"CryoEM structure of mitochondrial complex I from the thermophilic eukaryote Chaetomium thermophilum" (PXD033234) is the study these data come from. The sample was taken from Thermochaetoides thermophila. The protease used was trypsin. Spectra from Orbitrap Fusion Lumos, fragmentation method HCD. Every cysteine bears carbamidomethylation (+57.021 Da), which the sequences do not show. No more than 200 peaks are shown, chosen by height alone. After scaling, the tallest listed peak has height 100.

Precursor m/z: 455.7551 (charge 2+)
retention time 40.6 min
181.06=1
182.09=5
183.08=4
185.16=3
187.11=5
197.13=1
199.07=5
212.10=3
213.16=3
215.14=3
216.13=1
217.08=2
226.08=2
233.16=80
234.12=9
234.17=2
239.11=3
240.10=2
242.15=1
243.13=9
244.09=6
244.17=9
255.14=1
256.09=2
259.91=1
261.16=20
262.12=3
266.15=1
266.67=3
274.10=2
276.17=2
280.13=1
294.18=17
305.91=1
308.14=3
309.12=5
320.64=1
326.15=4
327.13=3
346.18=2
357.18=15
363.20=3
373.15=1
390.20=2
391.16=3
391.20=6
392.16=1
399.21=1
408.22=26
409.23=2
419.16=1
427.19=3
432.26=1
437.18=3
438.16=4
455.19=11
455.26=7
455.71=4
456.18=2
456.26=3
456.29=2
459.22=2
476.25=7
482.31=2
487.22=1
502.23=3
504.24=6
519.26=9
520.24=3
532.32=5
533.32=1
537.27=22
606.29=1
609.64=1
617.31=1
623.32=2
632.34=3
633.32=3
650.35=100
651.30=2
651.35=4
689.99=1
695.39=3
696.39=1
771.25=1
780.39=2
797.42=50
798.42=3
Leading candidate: LFLENFK (prob. 0.99)
Molecular formula: C45H67N9O11; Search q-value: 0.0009; Residues whose order the peaks leave open: F6-K7
Annotation: 215.14 LE-CO internal; 226.08 EN-H2O internal; 233.16 a_2; 234.12 NF-CO internal; 234.17 a_2 isotope; 243.13 LE internal; 244.09 EN internal; 261.16 b_2; 262.12 NF internal; 276.17 y_2-H2O; 294.18 y_2; 357.18 LEN internal; 373.15 ENF-H2O internal; 390.20 y_6-H2O^2; 391.16 ENF internal; 391.20 y_3-NH3; 399.21 y_6^2; 408.22 y_3; 409.23 y_3 isotope; 504.24 FLEN internal; 519.26 y_4-H2O; 520.24 y_4-NH3; 537.27 y_4; 632.34 y_5-H2O; 633.32 y_5-NH3; 650.35 y_5; 651.35 y_5 isotope; 780.39 y_6-NH3; 797.42 y_6; 798.42 y_6 isotope